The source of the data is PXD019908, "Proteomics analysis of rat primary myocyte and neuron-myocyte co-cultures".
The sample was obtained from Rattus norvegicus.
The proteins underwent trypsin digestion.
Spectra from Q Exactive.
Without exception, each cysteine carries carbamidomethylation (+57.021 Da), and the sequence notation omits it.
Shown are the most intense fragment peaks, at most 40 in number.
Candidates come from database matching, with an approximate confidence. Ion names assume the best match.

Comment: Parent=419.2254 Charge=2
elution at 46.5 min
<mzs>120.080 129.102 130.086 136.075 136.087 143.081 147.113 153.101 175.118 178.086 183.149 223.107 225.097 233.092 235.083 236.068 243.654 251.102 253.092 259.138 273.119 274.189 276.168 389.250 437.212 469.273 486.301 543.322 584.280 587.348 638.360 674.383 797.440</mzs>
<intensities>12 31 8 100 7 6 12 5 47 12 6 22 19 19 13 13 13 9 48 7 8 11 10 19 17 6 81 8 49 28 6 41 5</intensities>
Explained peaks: 136.075 is imm(Y) | 486.301 is y(4) | 175.118 is y(1) | 674.383 is y(6) | 587.348 is y(5) | 223.107 is a(2) | 233.092 is b(2)-H2O | 389.250 is y(3) | 243.654 is y(4)^2+ | 276.168 is y(2) | 251.102 is b(2) | 259.138 is y(2)-NH3 | 469.273 is y(4)-NH3
Proposed peptide: YSTPLTR - 99%
Error: -3.5 ppm | Explained intensity: 58% | Cleavages seen: 6 of 6 | Measured neutral mass: 836.436 Da | Residues the ladder does not order: none